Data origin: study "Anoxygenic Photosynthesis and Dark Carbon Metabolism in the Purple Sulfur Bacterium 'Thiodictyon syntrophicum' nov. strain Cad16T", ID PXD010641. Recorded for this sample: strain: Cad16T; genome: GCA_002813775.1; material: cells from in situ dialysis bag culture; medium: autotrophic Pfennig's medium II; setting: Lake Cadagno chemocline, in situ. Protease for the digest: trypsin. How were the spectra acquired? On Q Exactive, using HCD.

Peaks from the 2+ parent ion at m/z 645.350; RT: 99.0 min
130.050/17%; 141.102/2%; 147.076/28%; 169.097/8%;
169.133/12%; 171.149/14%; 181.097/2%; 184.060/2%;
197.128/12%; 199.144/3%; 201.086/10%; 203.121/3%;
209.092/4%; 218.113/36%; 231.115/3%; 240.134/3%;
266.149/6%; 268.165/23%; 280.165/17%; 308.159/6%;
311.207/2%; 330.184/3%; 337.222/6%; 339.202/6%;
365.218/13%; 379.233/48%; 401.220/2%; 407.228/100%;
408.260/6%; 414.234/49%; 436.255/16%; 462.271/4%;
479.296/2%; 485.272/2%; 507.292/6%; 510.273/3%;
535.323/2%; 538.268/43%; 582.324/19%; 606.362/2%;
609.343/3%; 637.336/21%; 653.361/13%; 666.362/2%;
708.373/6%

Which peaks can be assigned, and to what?
407.228 is b4 | 414.234 is y4 | 379.233 is a4 | 538.268 is b5 | 218.113 is y2 | 147.076 is y1 | 268.165 is int. VAP | 637.336 is b6 | 582.324 is y6 | 280.165 is a3 | 130.050 is y1-NH3 | 436.255 is int. PAPVA | 171.149 is int. VV-CO | 653.361 is y7 | 365.218 is int. PAPV | 169.133 is int. PV-CO | 197.128 is int. PV | 201.086 is y2-NH3 | 169.097 is int. AP | 708.373 is b7 | 308.159 is b3 | 339.202 is int. VAPA | 266.149 is int. PAP | 209.092 is b2 | 510.273 is a5 | 203.121 is int. VM-CO | 240.134 is int. APA | 609.343 is a6 | 330.184 is int. VVM | 231.115 is int. VM | 199.144 is int. VV | 141.102 is int. AP-CO | 485.272 is y5 | 181.097 is a2 | 401.220 is int. VMVA

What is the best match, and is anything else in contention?
[-17.0265]-QPVVMVAPAPVAQ - 99%

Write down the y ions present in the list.
y1, y2, y4, y5, y6 and y7.